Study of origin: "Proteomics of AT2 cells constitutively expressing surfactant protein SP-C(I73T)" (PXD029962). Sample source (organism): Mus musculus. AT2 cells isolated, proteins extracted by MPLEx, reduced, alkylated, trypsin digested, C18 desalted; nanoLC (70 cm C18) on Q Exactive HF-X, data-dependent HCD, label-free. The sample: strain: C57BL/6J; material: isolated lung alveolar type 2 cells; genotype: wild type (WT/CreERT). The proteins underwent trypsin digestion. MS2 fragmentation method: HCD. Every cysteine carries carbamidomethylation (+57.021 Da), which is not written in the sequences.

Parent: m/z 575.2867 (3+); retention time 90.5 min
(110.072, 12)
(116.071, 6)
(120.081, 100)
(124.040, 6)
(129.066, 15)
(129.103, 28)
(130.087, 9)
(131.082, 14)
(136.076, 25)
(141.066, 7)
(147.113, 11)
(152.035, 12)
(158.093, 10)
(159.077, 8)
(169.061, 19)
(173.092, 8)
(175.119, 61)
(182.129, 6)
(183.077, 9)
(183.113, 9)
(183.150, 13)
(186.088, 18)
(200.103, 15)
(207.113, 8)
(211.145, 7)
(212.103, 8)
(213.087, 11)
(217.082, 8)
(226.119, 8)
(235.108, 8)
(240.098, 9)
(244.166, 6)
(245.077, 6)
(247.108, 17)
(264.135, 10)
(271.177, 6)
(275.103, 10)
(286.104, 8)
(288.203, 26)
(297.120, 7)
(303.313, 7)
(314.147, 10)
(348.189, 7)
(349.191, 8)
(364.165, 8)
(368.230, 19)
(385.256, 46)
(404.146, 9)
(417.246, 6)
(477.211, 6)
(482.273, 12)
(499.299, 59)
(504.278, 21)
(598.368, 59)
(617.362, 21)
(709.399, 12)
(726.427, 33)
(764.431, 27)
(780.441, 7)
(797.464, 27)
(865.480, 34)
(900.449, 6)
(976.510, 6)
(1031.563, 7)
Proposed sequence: GQQYTDSFAQVNPLR (99%)
Modifications: none
Molecular formula: C75H114N22O25
Backbone bonds with an ion: 11 of 14
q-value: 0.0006
Peak annotations: 120.081 imm F; 136.076 imm Y; 158.093 a2; 169.061 b2-NH3; 175.119 y1; 183.150 internal PL-CO; 186.088 b2; 200.103 internal AQ; 207.113 internal SF-CO; 211.145 internal PL; 212.103 internal NP; 217.082 internal TD; 235.108 internal SF; 271.177 y2-NH3; 288.203 y2; 297.120 b3-NH3; 314.147 b3; 368.230 y3-NH3; 385.256 y3; 477.211 b4; 482.273 y4-NH3; 499.299 y4; 598.368 y5; 709.399 y6-NH3; 726.427 y6; 780.441 y7-NH3; 797.464 y7; 1031.563 y9